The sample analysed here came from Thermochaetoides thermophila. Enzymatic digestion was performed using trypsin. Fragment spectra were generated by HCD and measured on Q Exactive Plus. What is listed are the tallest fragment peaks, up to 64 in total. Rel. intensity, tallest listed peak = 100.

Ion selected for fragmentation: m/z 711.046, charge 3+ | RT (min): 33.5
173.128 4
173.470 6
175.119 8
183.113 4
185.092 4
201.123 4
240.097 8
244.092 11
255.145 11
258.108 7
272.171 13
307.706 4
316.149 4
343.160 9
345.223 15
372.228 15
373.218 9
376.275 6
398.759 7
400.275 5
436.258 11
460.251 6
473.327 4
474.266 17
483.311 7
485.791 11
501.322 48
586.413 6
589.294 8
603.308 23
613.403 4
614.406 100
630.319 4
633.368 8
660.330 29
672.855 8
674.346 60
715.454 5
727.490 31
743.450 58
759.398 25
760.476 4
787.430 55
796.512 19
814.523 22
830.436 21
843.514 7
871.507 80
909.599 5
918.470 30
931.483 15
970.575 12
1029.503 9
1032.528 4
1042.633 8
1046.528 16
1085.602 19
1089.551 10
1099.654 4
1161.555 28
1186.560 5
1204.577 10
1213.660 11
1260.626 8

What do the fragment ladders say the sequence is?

A precursor at m/z 711.046 with charge 3+ means a neutral mass of 2130.116 Da.

y ladder, starting at 19.018 for water plus a proton, read from the C-terminus:
y1 175.119: +156.101 = R
y2 272.171: +97.052 = P
y3 373.218: +101.047 = T
y4 474.266: +101.048 = T
y5 603.308: +129.042 = E
y6 674.346: +71.038 = A
y7 787.430: +113.084 = L/I
y8 918.470: +131.040 = M
y9 1046.528: +128.058 = Q
y10 1161.555: +115.027 = D
y11 1260.626: +99.071 = V
Difference between MH+ and the last y ion: 870.50 = a gap, not read here

b series from the N-terminal end, starting value H+ (1.007):
b2 400.275: +399.268 = a gap that fits A + V, or G + L/I, after taking off the terminal +229.16 (order open)
b3 501.322: +101.047 = T
b4 614.406: +113.084 = L/I
b5 743.450: +129.044 = E
b6 871.507: +128.057 = Q
b7 970.575: +99.068 = V
b8 1085.602: +115.027 = D
b9 1213.660: +128.058 = Q

From these steps alone: {399.268}TLEQVDQMLAETTPR. Read L as L or I.

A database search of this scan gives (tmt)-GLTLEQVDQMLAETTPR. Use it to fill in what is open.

Gap 399.268 -> (tmt)-GL (399.268)
Total: 2130.119 Da calculated, 2130.116 Da from the precursor.

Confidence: 0.99
Peak annotations:
y1 175.119
y2 272.171
y3 373.218
y4 474.266
y5 603.308
y6 674.346
y7 787.430
y8 918.470
y9 1046.528
y10 1161.555
y11 1260.626
b2 400.275
b3 501.322
b4 614.406
b5 743.450
b6 871.507
b7 970.575
b8 1085.602
b9 1213.660
y2-17 255.145
y9-17 1029.503
b3-18 483.311
a3 473.327
a4 586.413
a5 715.454
a6 843.514
internal EQ-18 240.097
internal DQ 244.092
internal EQ 258.108
internal QVD 343.160
Further peaks fit a co-eluting peptide: (tmt)-ASILLSLDGTTAVAEDIGR/3 at m/z 711.07, with y3 345.223, y4 460.251, y5 589.294, y6 660.330, b5 727.490, y7 759.398, b6 814.523, y8 830.436, y9 931.483, y10 1032.528, b8 1042.633, y11 1089.551, b9 1099.654, y12 1204.577